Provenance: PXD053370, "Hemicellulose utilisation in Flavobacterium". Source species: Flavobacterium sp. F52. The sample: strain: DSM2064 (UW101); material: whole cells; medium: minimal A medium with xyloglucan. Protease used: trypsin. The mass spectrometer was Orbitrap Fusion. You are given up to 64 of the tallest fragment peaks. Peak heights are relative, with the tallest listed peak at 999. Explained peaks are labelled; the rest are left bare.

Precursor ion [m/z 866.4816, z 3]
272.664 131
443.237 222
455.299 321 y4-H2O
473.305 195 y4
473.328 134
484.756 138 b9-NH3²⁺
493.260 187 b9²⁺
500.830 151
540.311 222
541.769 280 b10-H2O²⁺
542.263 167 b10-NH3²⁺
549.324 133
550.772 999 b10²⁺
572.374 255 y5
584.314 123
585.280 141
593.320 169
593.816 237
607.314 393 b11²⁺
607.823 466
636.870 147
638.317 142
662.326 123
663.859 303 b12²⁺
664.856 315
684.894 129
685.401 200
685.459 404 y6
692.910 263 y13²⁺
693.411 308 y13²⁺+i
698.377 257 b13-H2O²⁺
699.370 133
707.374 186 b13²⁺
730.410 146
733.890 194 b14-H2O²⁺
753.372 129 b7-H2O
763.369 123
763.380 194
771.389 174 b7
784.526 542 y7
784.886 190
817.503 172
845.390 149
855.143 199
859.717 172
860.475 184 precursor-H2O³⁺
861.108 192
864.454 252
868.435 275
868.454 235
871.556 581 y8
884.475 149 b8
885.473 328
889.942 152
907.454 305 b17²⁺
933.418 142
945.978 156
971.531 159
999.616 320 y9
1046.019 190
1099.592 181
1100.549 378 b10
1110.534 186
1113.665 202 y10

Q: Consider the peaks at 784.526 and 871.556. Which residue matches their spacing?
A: The gap equals 87.030 and corresponds to serine (S), which has a residue mass of 87.032.

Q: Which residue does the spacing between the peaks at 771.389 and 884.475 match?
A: The gap comes to 113.086. The residue that fits is leucine or isoleucine (L/I), residue mass 113.084.

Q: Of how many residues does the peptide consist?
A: 24 residues.

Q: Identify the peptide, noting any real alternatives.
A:
1. EIDKDGIITDILSANQSVLVQVVK (99%)

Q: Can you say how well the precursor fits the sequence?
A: Calculated m/z: 866.4847; error: -3.6 ppm.